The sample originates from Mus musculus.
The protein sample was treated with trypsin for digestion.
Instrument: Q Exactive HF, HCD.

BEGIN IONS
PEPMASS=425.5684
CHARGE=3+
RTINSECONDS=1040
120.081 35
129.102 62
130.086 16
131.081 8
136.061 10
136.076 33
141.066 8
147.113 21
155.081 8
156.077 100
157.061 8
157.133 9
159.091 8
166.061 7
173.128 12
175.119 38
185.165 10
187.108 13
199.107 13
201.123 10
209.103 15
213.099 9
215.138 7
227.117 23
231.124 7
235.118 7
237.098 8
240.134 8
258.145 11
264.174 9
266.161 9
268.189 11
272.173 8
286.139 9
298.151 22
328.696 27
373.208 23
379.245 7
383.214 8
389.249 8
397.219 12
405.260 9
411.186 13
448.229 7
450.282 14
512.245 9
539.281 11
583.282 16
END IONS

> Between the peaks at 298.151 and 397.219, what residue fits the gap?
The residue matching the gap of 99.068 is valine (V), residue mass 99.068.

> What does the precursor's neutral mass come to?
It comes to 1273.683 Da, via (m/z − 1.00728) × 3.

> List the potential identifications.
1) KHALLEADVAAH, probability 0.99

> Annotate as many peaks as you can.
156.077 y1
209.103 y2-H2O
227.117 y2
266.161 b2
286.139 ADV internal
298.151 y3
397.219 y4
450.282 b4
512.245 y5
583.282 y6

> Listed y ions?
y1, y2, y3, y4, y5 and y6.